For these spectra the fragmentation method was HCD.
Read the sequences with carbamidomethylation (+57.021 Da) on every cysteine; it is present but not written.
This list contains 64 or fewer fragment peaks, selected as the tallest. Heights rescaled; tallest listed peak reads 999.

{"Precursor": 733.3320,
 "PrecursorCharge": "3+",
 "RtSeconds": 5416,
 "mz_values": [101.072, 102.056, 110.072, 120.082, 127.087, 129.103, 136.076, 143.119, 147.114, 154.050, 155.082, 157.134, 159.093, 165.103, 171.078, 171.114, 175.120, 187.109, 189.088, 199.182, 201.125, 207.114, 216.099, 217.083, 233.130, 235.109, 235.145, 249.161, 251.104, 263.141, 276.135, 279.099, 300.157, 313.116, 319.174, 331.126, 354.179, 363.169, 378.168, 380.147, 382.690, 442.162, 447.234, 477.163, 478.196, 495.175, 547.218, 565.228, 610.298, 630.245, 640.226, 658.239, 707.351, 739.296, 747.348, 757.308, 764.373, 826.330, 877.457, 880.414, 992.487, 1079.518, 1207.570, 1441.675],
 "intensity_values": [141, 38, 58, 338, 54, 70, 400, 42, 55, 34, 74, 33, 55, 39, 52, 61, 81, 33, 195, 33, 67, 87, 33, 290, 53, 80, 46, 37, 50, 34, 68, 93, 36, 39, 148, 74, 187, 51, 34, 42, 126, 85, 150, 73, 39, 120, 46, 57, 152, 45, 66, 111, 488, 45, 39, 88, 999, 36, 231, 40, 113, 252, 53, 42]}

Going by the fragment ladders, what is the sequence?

Charge 3+ and m/z 733.3320 put the neutral mass of the precursor at 2196.974 Da.

y ladder from the C-terminus, baseline water + proton = 19.018:
y1 175.120: +156.102 = R
y3 319.174: +144.054 = a gap (could be G + S, in either order)
y4 447.234: +128.060 = Q
y5 610.298: +163.064 = Y
y6 707.351: +97.053 = P
y7 764.373: +57.022 = G
y8 877.457: +113.084 = L/I
y9 992.487: +115.030 = D
y10 1079.518: +87.031 = S
y11 1207.570: +128.052 = Q
y13 1441.675: +234.105 = a gap (could be A + Y, or F + S, or H + P, in either order)
Remaining mass between the last y ion and MH+: 756.31 = an unresolved gap

b ions: N-terminus first, starting mass one proton (1.007):
b2 217.083: +216.076 = a gap (could be D + T, or E + S, in either order)
b3 380.147: +163.064 = Y
b4 495.175: +115.028 = D
b5 658.239: +163.064 = Y
b6 757.308: +99.069 = V

From these steps alone: {216.076}YDYV{234.105}QSDLGPYQ{144.054}R. L is written for L/I.

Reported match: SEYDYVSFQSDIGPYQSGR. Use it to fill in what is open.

216.076: SE, 216.075 by calculation
234.105: SF, 234.100 by calculation
144.054: SG, 144.053 by calculation
Total: 2196.960 Da calculated, 2196.974 Da from the precursor.

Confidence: near certain
Fragment annotation:
Q immonium 101.072
E immonium 102.056
F immonium 120.082
internal-GP-CO 127.087
Y immonium 136.076
internal-IG-CO 143.119
internal-GP 155.082
internal-IG 171.114
y1+ 175.120
internal-VS 187.109
a2+ 189.088
internal-SF-CO 207.114
internal-QS 216.099
b2+ 217.083
internal-SF 235.109
internal-YV-CO 235.145
internal-YD-CO 251.104
internal-YV 263.141
internal-FQ 276.135
internal-YD 279.099
internal-QSD-H2O 313.116
y3+ 319.174
internal-QSD 331.126
y6++ 354.179
internal-SFQ 363.169
internal-DYV 378.168
b3+ 380.147
y7++ 382.690
internal-YDY 442.162
y4+ 447.234
b4-H2O+ 477.163
internal-FQSD 478.196
b4+ 495.175
y5+ 610.298
a5+ 630.245
b5-H2O+ 640.226
b5+ 658.239
y6+ 707.351
b6-H2O+ 739.296
y7-NH3+ 747.348
b6+ 757.308
y7+ 764.373
b7-H2O+ 826.330
y8+ 877.457
y9+ 992.487
y10+ 1079.518
y11+ 1207.570
y13+ 1441.675